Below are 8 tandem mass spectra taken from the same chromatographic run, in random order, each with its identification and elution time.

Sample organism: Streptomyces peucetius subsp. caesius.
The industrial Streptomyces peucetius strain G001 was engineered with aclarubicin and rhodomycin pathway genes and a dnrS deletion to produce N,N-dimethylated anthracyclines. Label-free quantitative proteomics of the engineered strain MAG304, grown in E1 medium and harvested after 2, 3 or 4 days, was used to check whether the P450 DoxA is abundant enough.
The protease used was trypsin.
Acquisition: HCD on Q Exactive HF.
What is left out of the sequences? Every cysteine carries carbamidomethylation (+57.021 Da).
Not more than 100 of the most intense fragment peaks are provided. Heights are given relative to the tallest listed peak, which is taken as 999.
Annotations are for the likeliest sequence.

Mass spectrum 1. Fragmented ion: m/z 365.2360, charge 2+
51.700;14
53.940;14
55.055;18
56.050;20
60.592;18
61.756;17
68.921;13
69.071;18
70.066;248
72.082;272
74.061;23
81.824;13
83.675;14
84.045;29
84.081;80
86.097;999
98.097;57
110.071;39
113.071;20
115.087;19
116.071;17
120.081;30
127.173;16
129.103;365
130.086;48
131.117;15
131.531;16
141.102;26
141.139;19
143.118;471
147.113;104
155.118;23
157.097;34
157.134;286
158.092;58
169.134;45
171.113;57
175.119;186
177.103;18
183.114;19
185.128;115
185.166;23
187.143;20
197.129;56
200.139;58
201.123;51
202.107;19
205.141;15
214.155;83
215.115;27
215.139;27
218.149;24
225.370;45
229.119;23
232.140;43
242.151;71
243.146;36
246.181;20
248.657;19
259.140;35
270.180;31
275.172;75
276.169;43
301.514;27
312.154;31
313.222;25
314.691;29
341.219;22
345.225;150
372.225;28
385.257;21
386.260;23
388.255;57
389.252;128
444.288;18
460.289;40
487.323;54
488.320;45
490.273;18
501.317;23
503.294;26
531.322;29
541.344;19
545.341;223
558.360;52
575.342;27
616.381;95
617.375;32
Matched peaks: y(1) 175.12; y(2) 276.17; y(3) 389.25; y(4) 488.32; y(5) 545.34; y(6) 616.38; b(2) 185.13; b(3) 242.15; b(4) 341.22; y(1)-NH3 158.09; y(2)-NH3 259.14; y(3)-NH3 372.23; a(2) 157.13; a(3) 214.16; a(4) 313.22; int. GV-CO 129.10; int. GV 157.10; int. LT-CO 187.14; int. LT-H2O 197.13; int. LT 215.14; int. GVL 270.18; immonium V 72.08; immonium T 74.06; immonium L/I 86.10
ID: LAGVLTR
Confidence: secure, 99%
Also possible: -
tR = 29.2 min

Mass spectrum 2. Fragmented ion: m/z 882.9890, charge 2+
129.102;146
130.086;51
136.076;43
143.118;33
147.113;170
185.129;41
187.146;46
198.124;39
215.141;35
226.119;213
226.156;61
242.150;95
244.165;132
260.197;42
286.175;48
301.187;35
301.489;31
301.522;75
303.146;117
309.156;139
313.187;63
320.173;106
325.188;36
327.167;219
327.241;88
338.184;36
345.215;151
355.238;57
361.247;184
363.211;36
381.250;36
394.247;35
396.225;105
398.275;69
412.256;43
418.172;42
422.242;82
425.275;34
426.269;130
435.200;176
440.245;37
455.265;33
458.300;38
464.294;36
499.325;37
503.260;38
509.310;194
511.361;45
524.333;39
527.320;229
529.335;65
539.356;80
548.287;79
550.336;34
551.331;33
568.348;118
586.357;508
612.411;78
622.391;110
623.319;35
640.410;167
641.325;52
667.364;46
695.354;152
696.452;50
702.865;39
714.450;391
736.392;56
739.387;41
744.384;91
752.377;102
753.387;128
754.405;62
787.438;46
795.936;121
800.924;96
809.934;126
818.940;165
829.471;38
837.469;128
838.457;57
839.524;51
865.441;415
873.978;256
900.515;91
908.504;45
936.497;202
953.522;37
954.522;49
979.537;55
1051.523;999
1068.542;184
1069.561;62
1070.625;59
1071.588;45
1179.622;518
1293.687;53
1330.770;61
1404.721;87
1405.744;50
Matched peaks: y(1) 147.11; y(2) 260.20; y(3) 361.25; y(5) 586.36; y(6) 714.45; y(7) 829.47; y(8) 900.52; y(10) 1070.63; y(12) 1330.77; b(2) 320.17; b(3) 435.20; b(4) 548.29; b(5) 695.35; b(6) 752.38; b(8) 936.50; b(9) 1051.52; b(10) 1179.62; b(12) 1404.72; b(12)²⁺ 702.87; b(13)²⁺ 753.39; b(14)²⁺ 809.93; y(1)-H2O 129.10; y(1)-NH3 130.09; y(5)-H2O 568.35; y(6)-H2O 696.45; b(2)-NH3 303.15; b(3)-NH3 418.17; b(13)-H2O²⁺ 744.38; b(14)-H2O²⁺ 800.92; a(8) 908.50; p-H2O²⁺ 873.98; int. IA 185.13; int. TI-CO 187.15; int. PQ-CO 198.12; int. TI 215.14; int. PQ 226.12; int. KP 226.16; int. GIA 242.15; int. PQT-H2O 309.16; int. PQT 327.17; int. KPQT 455.27; immonium Y 136.08
ID: YRDLFGIADKPQTIK
Confidence: secure, 99%
Also possible: -
tR = 41.1 min

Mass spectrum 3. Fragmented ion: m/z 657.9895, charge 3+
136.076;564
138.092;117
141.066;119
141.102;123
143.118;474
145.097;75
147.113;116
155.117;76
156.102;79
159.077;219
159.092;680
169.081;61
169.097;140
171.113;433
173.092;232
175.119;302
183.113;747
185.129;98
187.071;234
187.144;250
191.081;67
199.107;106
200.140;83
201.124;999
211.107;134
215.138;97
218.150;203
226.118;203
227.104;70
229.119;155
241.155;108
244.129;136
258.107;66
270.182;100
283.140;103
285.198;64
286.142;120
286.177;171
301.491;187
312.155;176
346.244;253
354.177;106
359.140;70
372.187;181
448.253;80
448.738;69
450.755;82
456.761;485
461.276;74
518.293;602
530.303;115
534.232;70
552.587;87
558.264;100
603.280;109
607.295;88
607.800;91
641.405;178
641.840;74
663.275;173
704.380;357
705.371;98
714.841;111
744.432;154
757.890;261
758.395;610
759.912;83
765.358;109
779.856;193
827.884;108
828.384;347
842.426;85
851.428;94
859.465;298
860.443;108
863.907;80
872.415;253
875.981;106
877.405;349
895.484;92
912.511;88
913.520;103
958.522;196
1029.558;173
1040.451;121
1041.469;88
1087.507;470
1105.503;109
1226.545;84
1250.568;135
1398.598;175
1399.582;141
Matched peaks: y(1) 147.11; y(2) 218.15; y(3) 346.24; y(4) 461.28; y(5) 518.29; y(6) 704.38; y(12)²⁺ 765.36; y(14)²⁺ 872.42; b(2) 229.12; b(9) 1105.50; y(2)-H2O 200.14; y(10)-H2O 1226.55; y(14)-NH3²⁺ 863.91; b(2)-H2O 211.11; b(3)-H2O 312.16; b(9)-H2O 1087.51; b(10)-H2O 1250.57; a(2) 201.12; int. GDKA 372.19; int. RFDD 534.23; immonium Y 136.08; immonium W 159.09
ID: EVTLERFDDYWGDKAK
Confidence: secure, 99%
Also possible: -
Probable second peptide in the scan: TALAVDTIINQR (2+), giving b(2) 173.09; y(1) 175.12; b(3) 286.18; y(4) 530.30; y(6) 744.43; y(7) 859.47
tR = 45.6 min

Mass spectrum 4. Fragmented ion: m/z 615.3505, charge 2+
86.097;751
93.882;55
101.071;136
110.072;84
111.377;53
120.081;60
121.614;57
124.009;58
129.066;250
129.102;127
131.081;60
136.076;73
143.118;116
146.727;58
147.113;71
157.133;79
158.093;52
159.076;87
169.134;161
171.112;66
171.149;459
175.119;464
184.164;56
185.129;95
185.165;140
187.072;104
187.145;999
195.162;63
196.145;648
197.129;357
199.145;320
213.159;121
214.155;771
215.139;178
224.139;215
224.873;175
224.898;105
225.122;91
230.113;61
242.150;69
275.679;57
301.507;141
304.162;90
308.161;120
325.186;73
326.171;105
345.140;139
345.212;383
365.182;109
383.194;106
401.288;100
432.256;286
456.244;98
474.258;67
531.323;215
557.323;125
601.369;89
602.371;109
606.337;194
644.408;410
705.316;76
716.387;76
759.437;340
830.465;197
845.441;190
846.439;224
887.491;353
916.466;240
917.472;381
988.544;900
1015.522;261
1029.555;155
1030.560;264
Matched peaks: y(1) 175.12; y(4) 432.26; y(5) 531.32; y(6) 644.41; y(7) 759.44; y(8) 830.47; y(9) 887.49; y(10) 988.54; b(2) 242.15; y(1)-NH3 158.09; b(2)-H2O 224.14; b(2)-NH3 225.12; b(3)-H2O 325.19; b(3)-NH3 326.17; b(4)-NH3 383.19; a(1) 101.07; a(2) 214.16; p-H2O²⁺ 606.34; int. TGA 230.11; int. TGAD 345.14; immonium L/I 86.10
ID: QITGADLVSAVR
Confidence: secure, 99%
Also possible: -
Probable second peptide in the scan: VVIAEDEALIR (2+), giving b(2) 199.15; y(3) 401.29; y(5) 601.37; y(7) 845.44; y(9) 1029.56
tR = 43.3 min

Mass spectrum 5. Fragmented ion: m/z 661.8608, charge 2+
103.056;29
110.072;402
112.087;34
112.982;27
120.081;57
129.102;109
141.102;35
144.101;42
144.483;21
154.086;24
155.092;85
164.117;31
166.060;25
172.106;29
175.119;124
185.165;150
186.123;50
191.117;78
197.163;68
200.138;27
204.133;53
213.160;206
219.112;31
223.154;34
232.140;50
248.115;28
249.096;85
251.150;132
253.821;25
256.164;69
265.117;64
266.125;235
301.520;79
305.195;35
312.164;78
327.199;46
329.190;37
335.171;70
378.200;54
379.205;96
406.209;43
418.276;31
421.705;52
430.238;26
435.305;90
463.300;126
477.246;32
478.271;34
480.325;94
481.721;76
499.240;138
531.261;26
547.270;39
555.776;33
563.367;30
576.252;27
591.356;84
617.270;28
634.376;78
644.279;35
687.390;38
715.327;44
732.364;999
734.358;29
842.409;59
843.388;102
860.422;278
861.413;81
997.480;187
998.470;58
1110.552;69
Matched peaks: y(1) 175.12; y(2) 232.14; y(7) 732.36; y(8) 860.42; y(9) 997.48; y(9)²⁺ 499.24; y(10) 1110.55; y(10)²⁺ 555.78; b(2) 213.16; b(4) 463.30; b(5) 591.36; y(5)-NH3 531.26; y(7)-NH3 715.33; y(8)-H2O 842.41; y(8)-NH3 843.39; y(8)-H2O²⁺ 421.71; y(10)-NH3²⁺ 547.27; a(2) 185.17; a(4) 435.31; a(5) 563.37; int. IH-CO 223.15; int. IH 251.15; int. HQ 266.13; int. IHQ 379.21; immonium H 110.07; immonium R-NH3 112.09
ID: VLIHQPSSQTGR
Confidence: probable, 90%
Also possible: -
tR = 22.1 min

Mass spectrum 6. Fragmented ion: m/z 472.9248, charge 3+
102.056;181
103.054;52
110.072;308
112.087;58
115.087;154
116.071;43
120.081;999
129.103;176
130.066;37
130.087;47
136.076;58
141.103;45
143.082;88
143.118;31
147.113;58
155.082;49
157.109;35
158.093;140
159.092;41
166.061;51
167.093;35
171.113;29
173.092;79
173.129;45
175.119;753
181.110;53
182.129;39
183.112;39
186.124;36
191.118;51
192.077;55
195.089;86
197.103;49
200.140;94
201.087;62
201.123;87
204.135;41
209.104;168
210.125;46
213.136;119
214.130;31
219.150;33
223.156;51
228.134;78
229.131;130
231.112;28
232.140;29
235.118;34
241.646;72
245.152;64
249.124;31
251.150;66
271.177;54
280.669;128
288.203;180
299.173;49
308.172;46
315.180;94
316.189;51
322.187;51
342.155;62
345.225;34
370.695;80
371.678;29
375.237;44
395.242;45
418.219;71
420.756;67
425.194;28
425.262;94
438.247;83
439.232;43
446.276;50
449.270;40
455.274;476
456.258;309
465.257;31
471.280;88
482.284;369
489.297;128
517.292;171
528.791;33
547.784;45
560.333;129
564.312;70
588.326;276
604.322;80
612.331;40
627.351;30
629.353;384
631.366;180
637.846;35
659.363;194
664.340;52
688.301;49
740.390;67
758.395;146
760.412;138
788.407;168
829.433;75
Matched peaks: y(1) 175.12; y(2) 288.20; y(3) 425.26; y(3)²⁺ 213.14; y(4) 482.28; y(4)²⁺ 241.65; y(5) 629.35; y(5)²⁺ 315.18; y(6) 758.40; y(7) 829.43; b(2) 214.13; b(4) 418.22; b(5) 517.29; b(6) 588.33; b(7) 659.36; b(8) 788.41; y(1)-H2O 157.11; y(1)-NH3 158.09; y(2)-NH3 271.18; y(4)-NH3 465.26; y(5)-NH3 612.33; y(6)-H2O 740.39; y(6)-H2O²⁺ 370.70; b(2)-NH3 197.10; a(5) 489.30; a(6) 560.33; a(7) 631.37; a(8) 760.41; int. AA-CO 115.09; int. AA 143.08; int. VA-CO 143.12; int. GH-CO 167.09; int. VA 171.11; int. AE-CO 173.09; int. GH 195.09; int. AE 201.09; int. HI-CO 223.16; int. GVA 228.13; int. HI 251.15; int. GVAA 299.17; int. GHI 308.17; int. FGH 342.16; immonium E 102.06; immonium H 110.07; immonium R-NH3 112.09; immonium F 120.08
ID: GRFGVAAEFGHIR
Confidence: secure, 99%
Also possible: -
tR = 37.6 min

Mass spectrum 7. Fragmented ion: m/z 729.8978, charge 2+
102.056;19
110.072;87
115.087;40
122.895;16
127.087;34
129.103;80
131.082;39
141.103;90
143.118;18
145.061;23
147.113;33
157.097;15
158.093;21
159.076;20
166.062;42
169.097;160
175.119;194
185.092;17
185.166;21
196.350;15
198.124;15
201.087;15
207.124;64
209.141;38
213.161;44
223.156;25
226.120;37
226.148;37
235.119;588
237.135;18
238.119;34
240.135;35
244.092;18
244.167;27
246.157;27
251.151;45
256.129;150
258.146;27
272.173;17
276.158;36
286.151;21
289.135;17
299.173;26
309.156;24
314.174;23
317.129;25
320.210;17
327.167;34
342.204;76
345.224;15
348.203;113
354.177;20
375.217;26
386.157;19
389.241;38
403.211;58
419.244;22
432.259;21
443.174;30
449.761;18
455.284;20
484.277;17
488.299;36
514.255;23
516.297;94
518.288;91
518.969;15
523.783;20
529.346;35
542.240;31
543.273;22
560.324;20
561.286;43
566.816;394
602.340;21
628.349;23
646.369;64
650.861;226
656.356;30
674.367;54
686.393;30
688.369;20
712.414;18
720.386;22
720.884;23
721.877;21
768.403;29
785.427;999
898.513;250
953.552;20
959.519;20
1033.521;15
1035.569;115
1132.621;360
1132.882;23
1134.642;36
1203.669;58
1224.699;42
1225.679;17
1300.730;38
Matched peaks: y(1) 175.12; y(2) 246.16; y(3) 345.22; y(4) 432.26; y(5) 560.32; y(6) 688.37; y(7) 785.43; y(8) 898.51; y(8)²⁺ 449.76; y(9) 1035.57; y(9)²⁺ 518.29; y(10) 1132.62; y(10)²⁺ 566.82; y(11) 1203.67; y(11)²⁺ 602.34; y(12) 1300.73; y(12)²⁺ 650.86; b(2) 159.08; b(3) 256.13; b(4) 327.17; b(6) 561.29; b(7) 674.37; y(1)-NH3 158.09; y(7)-NH3 768.40; b(3)-H2O 238.12; b(4)-H2O 309.16; b(6)-H2O 543.27; b(7)-H2O 656.36; a(2) 131.08; a(4) 299.17; a(7) 646.37; p-H2O²⁺ 720.88; int. AP-CO 141.10; int. AP 169.10; int. PQ-CO 198.12; int. PH-CO 207.12; int. HL-CO 223.16; int. PQ 226.12; int. PH 235.12; int. APA 240.14; int. HL 251.15; int. SVA 258.15; int. PHL 348.20; int. PQQ 354.18; int. PAPH 403.21; int. APHL 419.24; int. PAPHL 516.30; immonium H 110.07
ID: SAPAPHLPQQSVAR
Confidence: secure, 99%
Also possible: -
tR = 27.4 min

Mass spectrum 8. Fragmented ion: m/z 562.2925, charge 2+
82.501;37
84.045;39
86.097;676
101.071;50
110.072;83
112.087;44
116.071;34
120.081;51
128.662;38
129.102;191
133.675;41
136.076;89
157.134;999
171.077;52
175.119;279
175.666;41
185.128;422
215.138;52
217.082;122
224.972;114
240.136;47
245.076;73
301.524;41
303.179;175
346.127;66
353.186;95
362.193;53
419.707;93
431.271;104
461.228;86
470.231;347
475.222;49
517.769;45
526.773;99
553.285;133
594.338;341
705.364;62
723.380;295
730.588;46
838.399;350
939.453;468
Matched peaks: y(1) 175.12; y(2) 303.18; y(3) 431.27; y(4) 594.34; y(5) 723.38; y(5)²⁺ 362.19; y(6) 838.40; y(6)²⁺ 419.71; y(7) 939.45; y(7)²⁺ 470.23; y(8)²⁺ 526.77; b(2) 185.13; y(5)-H2O 705.36; y(5)-H2O²⁺ 353.19; y(7)-H2O²⁺ 461.23; y(8)-H2O²⁺ 517.77; a(2) 157.13; p-H2O²⁺ 553.29; int. LT 215.14; int. TD 217.08; int. DE 245.08; int. TDE 346.13; immonium E-H2O 84.05; immonium L/I 86.10; immonium Q 101.07; immonium R-NH3 112.09; immonium Y 136.08
ID: ALTDEYKQR
Confidence: secure, 99%
Also possible: -
tR = 21.4 min